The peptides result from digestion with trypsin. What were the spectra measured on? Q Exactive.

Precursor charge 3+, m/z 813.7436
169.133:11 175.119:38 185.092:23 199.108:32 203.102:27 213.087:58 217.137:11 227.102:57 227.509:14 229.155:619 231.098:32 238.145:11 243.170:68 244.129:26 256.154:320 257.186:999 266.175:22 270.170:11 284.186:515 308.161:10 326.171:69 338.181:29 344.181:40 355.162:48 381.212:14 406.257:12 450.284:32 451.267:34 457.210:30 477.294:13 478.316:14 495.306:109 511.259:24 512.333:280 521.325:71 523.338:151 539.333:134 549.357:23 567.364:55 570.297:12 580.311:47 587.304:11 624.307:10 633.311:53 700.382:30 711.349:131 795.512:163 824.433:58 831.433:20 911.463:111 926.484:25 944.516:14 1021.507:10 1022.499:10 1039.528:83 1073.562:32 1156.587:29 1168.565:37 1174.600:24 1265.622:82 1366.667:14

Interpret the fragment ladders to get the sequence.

The precursor, m/z 813.7436 with charge state 3+, has neutral mass 2438.209 Da.

Stepping through the y ions from the C-terminus, beginning from water plus a proton (19.018):
y1 175.119: +156.101 = R
y2 338.181: +163.062 = Y
y3 451.267: +113.086 = L/I
y4 580.311: +129.044 = E
y5 711.349: +131.038 = M
y6 824.433: +113.084 = L/I
y7 911.463: +87.030 = S
y8 1039.528: +128.065 = Q
y9 1168.565: +129.037 = E
y10 1265.622: +97.057 = P
y11 1366.667: +101.045 = T
From the final y ion to the full peptide (MH+): 1072.55 = a gap that this step does not resolve

In the b series, reading runs from the N-terminus and begins at a proton (1.007):
b2 231.098: +230.091 = a gap that fits E + T, or M + V (order open)
b3 344.181: +113.083 = L/I
b 831.433: +487.252 = a gap that this step does not resolve
b 944.516: +113.083 = L/I
b 1073.562: +129.046 = E
b 1174.600: +101.038 = T

These singly charged ions give only part of the sequence: [230.091 Da]L[487.252 Da]LETPEQSLMELYR. Any L could be I.

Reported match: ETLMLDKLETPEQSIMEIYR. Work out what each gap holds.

230.091: ET, 230.090 by calculation
487.252: MLDK, 487.246 by calculation
The peptide's calculated mass is 2438.207 Da.

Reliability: 0.99
Fragment annotation: 711.349: y5, 911.463: y7, 1039.528: y8, 1265.622: y10, 326.171: b3-H2O, 824.433: y6, 213.087: b2-H2O, 633.311: y10++, 355.162: PEQ internal, 580.311: y4, 344.181: b3, 175.119: y1, 1168.565: y9, 451.267: y3, 1073.562: b9, 231.098: b2, 457.210: b4-H2O, 1156.587: b10-H2O, 338.181: y2, 203.102: a2, 1174.600: b10, 511.259: y8-H2O++, 831.433: b7, 944.516: b8, 1366.667: y11, 570.297: b5-H2O, 1022.499: y8-NH3, 624.307: y10-H2O++, 1021.507: y8-H2O